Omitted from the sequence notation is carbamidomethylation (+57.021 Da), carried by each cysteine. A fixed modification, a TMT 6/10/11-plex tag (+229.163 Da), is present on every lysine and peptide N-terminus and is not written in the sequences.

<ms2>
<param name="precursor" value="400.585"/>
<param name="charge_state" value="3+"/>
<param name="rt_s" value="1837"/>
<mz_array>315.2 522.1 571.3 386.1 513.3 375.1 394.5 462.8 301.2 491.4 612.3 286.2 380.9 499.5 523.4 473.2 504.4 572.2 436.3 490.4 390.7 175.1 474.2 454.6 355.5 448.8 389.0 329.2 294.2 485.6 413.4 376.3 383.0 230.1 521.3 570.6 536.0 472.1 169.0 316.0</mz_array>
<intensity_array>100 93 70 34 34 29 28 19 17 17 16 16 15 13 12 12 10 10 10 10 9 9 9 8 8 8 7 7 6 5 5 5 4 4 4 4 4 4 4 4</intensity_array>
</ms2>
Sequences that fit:
  VGSRPVVTR (99%)
Modified residues: only the fixed ones | Chemical formula: C49[13C]4H95N16[15N]O14 | Monoisotopic mass: 1198.7349 Da | Explained intensity: 61% | Backbone bonds with an ion: 7 of 8 | Protein: Mucin-5B (MUC5B, Q9HC84) | Position in protein: 123-131 | Cleavage: one end was not made by the enzyme | Residues the ladder does not order: P5-V6
Identified fragments:
ion	m/z
y_1	175.1
y_5 2+	286.2
a_1	301.2
b_4 2+	315.2
b_1	329.2
y_3	375.1
y_3 13C	376.3
b_2	386.1
precursor-H2O 3+	394.5
b_6 2+	413.4
y_8 2+	436.3
b_7 2+	462.8
b_3	473.2
b_8-H2O 2+	504.4
b_8 2+	513.3
y_5	571.3
y_5 13C	572.2

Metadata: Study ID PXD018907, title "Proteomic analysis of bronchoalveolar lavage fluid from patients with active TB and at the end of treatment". The specimen is from Homo sapiens. Experimental condition: material: bronchoalveolar lavage fluid supernatant; mixed groups: active TB pretreatment and end of treatment in one TMT set; extract: albumin and IgG depleted, C18 StageTip fractionated peptides; fraction: fraction 5. Protein digestion was performed with trypsin. Spectra were recorded on Orbitrap Fusion Lumos using CID fragmentation. Fragment masses are of low resolution, good to about 0.5 m/z.